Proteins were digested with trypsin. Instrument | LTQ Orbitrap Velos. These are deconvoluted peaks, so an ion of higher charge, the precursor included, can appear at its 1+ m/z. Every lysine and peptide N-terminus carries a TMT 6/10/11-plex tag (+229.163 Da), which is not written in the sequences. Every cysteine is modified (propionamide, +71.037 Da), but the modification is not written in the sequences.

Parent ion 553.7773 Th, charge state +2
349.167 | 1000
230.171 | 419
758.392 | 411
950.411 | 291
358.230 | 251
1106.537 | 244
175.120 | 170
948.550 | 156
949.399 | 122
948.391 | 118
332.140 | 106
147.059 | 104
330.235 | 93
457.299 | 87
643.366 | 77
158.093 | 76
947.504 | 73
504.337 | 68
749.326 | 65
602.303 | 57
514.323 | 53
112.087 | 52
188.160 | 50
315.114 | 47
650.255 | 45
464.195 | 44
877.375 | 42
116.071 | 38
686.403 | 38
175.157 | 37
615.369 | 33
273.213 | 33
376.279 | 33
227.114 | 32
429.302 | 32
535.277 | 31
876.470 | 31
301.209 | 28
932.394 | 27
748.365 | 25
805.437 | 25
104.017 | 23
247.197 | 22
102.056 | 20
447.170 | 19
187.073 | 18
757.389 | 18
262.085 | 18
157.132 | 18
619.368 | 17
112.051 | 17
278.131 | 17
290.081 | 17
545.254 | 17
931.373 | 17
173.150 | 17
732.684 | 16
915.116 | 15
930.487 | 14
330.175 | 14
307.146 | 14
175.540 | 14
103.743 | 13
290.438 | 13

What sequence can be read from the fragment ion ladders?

Precursor at m/z 553.7773 and 2+, hence neutral mass 1105.540 Da.

y ions: C-terminus first, starting mass water plus a proton (19.018):
y1 175.120: +156.102 = R
y2 349.167: +174.047 = C(+71.04)
y3 464.195: +115.028 = D
y(n) 650.255: +186.060 = possibly W, or A + D, or E + G
y(n) 749.326: +99.071 = V
MH+ minus the last y ion: 357.22 = Q with the terminal +229.16

Reading the b ions from the N-terminus, with a proton (1.007) as the start:
b1 358.230: +357.223 = Q with the terminal +229.16
b2 457.299: +99.069 = V
b3 514.323: +57.024 = G
b4 643.366: +129.043 = E
b5 758.392: +115.026 = D
From the last b ion up to MH+ less water: 330.14 = possibly C(+71.04) + R

For the matched peptide, QVGEDCR, the calculated mass is 1105.539 Da.

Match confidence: confident
Interpreted peaks: y1 at 175.120 | y2 at 349.167 | y3 at 464.195 | y5 at 650.255 | y6 at 749.326 | b1 at 358.230 | b2 at 457.299 | b3 at 514.323 | b4 at 643.366 | b5 at 758.392 | y1-NH3 at 158.093 | y2-NH3 at 332.140 | y3-NH3 at 447.170 | a1 at 330.235 | a2 at 429.302 | a4 at 615.369 | internal GE at 187.073 | internal DC-CO at 262.085 | internal DC at 290.081 | E immonium at 102.056 | R-NH3 immonium at 112.087 | whole tag at 230.171